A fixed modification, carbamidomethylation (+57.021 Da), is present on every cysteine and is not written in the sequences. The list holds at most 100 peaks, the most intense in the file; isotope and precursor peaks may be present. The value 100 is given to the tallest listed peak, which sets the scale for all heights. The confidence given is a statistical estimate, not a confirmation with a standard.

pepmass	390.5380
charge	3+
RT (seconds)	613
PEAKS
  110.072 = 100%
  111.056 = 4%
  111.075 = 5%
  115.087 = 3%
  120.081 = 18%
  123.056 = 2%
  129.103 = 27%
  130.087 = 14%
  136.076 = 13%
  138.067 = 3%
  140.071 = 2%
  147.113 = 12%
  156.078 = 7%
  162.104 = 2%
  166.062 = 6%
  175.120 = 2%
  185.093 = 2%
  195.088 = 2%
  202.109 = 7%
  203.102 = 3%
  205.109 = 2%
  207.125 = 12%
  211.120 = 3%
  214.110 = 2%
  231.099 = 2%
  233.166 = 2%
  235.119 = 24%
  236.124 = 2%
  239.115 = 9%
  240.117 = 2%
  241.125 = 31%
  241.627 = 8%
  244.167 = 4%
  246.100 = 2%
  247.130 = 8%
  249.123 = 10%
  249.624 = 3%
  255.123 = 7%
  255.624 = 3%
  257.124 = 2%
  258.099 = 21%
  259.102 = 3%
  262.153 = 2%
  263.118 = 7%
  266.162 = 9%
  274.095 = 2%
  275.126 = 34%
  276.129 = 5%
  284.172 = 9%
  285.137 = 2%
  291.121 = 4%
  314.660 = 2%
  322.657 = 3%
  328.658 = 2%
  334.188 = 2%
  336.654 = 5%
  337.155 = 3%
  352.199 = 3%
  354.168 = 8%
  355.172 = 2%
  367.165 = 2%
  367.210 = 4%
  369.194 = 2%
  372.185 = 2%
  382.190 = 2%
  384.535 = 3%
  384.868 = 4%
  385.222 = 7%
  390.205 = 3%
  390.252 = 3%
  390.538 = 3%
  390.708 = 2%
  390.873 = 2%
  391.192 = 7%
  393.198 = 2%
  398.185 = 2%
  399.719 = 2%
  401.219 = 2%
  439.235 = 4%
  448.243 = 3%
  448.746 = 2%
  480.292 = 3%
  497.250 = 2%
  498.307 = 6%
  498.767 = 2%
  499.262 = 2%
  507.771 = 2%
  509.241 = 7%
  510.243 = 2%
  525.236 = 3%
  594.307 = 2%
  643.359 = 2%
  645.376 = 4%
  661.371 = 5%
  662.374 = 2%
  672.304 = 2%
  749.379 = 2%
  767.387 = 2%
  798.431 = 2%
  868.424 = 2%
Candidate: no confident match

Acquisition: The sample was prepared from Homo sapiens. Digestion enzyme: trypsin. Peptides were fragmented with HCD and the spectra were recorded on Q Exactive.